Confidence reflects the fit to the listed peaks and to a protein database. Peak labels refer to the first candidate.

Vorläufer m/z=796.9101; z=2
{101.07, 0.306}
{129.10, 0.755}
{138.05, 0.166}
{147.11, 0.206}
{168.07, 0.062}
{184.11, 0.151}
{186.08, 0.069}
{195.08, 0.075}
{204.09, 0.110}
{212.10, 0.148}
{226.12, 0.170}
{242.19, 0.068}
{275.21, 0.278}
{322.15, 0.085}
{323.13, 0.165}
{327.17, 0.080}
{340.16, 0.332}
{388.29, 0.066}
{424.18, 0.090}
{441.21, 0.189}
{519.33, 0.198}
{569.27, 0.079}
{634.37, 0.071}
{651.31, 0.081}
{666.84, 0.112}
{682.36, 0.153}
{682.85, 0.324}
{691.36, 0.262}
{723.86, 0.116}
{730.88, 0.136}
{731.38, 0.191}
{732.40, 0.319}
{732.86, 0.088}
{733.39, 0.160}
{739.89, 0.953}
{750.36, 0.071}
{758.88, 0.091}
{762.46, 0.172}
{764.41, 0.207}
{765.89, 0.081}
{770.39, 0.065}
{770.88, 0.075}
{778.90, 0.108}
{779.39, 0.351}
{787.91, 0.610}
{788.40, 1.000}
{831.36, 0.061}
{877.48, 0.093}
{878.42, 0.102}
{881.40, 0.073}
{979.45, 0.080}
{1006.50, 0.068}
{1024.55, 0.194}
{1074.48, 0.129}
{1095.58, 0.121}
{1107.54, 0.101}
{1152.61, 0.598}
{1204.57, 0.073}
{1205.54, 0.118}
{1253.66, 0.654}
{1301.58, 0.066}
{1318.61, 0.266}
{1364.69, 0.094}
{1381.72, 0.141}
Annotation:
147.11 → y1 +K
275.21 → y2 +K
388.29 → y3 +L
519.33 → y4 +M
762.46 → y6 +KD
877.48 → y7 +D
1024.55 → y8 +F
1095.58 → y9 +A
1152.61 → y10 +G
1253.66 → y11 +T
1381.72 → y12 +Q
691.36 → y12++
739.89 → y13++ +P
212.10 → b2 +NP
340.16 → b3 +Q
441.21 → b4 +T
569.27 → b6 +GA
831.36 → b8 +FD
1074.48 → b10 +KD
1205.54 → b11 +M
1318.61 → b12 +L
723.86 → b13++ +K
129.10 → y1-H2O
1364.69 → y12-NH3
682.36 → y12-H2O++
682.85 → y12-NH3++
730.88 → y13-H2O++
731.38 → y13-NH3++
195.08 → b2-NH3
322.15 → b3-H2O
323.13 → b3-NH3
424.18 → b4-NH3
1301.58 → b12-NH3
184.11 → a2
787.91 → parent-H2O++
788.40 → parent-NH3++
226.12 → int. PQ
242.19 → int. LK
327.17 → int. PQT
101.07 → imm. Q
Proposed peptide: NPQTGAFDKDMLKK (0.99)
Modifications: none | Molecular formula: C69H113N19O22S | Precursor mass error: +1.8 ppm | Bonds covered: 12 of 13 | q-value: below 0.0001 | Measured neutral mass: 1591.806 Da

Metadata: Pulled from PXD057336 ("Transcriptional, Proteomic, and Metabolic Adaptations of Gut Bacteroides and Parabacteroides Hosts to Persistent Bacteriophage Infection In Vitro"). The protease here was trypsin. The instrument was Orbitrap Exploris 480, and the fragmentation method was HCD.